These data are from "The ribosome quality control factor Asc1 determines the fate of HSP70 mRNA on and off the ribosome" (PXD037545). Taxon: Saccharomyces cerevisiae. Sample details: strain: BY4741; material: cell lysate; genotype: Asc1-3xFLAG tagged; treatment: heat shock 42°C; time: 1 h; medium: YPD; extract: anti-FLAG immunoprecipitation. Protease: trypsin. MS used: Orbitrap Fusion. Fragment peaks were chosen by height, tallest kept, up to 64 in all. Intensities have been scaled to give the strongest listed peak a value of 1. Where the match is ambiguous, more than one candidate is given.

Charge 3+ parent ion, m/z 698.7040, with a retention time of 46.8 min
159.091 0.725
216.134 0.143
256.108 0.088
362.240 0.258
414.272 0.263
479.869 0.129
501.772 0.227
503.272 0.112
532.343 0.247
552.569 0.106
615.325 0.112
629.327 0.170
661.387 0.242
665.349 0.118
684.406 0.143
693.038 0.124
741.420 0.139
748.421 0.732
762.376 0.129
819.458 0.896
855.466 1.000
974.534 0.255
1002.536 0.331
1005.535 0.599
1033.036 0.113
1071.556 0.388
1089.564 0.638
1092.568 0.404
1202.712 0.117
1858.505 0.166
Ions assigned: 362.240: y3 +SKK, 532.343: y5 +GI, 661.387: y6 +E, 748.421: y7 +S, 819.458: y8 +A, 1005.535: y9 +W, 503.272: y9++, 1092.568: y10 +S, 684.406: b6, 741.420: b7 +G, 855.466: b8 +N, 1002.536: b9 +F, 501.772: b9++, 1089.564: b10 +S, 1071.556: b10-H2O, 629.327: b11-H2O++, 216.134: internal SK, 159.091: W immonium
Candidate: ALRIETGNFSWASEGISKK
Confidence: firm, 99%
Mods: none | Formula: C93H148N26O29 | Calculated monoisotopic mass: 2093.0906 Da | Precursor error: -0.2 ppm | Share of listed intensity explained: 81% | Protein: Small ribosomal subunit protein eS8A (RPS8A, P0CX39) | Protein positions: 57-75 | Protein's organism: Saccharomyces cerevisiae | Order not fixed by the main ion series: A1-T6, G15-I16, S17-K19